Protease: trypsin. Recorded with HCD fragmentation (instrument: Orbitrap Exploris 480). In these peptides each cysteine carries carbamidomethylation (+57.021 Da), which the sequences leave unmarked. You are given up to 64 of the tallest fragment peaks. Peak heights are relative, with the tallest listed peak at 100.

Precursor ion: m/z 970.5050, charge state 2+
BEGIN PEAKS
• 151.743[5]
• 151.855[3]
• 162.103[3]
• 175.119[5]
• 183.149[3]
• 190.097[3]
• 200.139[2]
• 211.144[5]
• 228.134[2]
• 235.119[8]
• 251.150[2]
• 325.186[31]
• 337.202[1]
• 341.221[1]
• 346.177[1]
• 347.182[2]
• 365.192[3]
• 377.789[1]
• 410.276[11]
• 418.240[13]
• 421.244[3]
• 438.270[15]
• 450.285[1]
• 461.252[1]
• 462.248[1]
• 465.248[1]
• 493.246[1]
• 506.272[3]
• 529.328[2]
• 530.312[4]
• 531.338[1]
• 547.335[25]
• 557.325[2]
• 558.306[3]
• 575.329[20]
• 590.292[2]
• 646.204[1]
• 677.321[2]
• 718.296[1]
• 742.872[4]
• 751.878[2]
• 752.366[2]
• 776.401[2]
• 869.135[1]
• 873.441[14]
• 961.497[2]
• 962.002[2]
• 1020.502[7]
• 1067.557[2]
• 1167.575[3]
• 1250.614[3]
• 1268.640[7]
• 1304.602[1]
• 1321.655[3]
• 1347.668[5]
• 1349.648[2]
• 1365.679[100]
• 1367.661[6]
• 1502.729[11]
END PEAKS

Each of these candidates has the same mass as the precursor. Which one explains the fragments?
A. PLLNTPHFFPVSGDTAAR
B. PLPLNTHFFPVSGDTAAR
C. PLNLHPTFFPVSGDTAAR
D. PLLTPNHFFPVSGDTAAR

C fits best.

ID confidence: 99%
Explained peaks:
- 175.119: y1
- 183.149: a2
- 200.139: int(LN-CO)
- 211.144: b2
- 228.134: int(LN)
- 235.119: int(HP)
- 251.150: int(LH)
- 325.186: b3
- 346.177: int(PTF)
- 365.192: int(NLH)
- 410.276: a4
- 418.240: y4
- 421.244: b4-NH3
- 438.270: b4
- 462.248: int(NLHP)
- 493.246: int(PTFF)
- 547.335: a5
- 557.325: b5-H2O
- 558.306: b5-NH3
- 575.329: b5
- 590.292: y6
- 677.321: y7
- 742.872: y14-H2O²⁺
- 751.878: y14²⁺
- 873.441: y9
- 961.497: p-H2O²⁺
- 962.002: p-NH3²⁺
- 1020.502: y10
- 1067.557: b9
- 1167.575: y11
- 1250.614: y12-H2O
- 1268.640: y12
- 1347.668: y13-H2O
- 1365.679: y13
- 1502.729: y14